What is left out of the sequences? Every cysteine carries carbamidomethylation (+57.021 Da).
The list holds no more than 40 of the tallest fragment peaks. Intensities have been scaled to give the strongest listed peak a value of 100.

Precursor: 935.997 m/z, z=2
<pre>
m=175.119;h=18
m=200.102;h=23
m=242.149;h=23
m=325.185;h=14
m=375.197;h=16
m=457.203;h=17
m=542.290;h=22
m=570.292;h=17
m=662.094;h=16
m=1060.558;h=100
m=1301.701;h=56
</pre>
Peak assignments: 375.197 [y3 +NNK], 1060.558 [y10], 1301.701 [y12 +LQ], 200.102 [b2 +AQ], 457.203 [b5 +EAG], 570.292 [b6 +I], 542.290 [a6], 242.149 [internal LQ]
Rank 1: AQEAGILQPISSSTLNNK
ID confidence: strong, 90%
Competing matches: none in contention
Mods: none
Molecular formula: C79H135N23O29
Monoisotopic mass: 1869.9796 Da
Backbone bonds with an ion: 5 of 17
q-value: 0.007
Neutral mass: 1869.979 Da

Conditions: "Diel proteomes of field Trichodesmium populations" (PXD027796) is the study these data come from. Experimental condition: organism: Trichodesmium; material: colonies of mixed morphology; setting: open ocean surface, subtropical Atlantic; extract: SDS protein extract, tryptic digest. Enzyme: trypsin. Analysis was carried out on Q Exactive HF.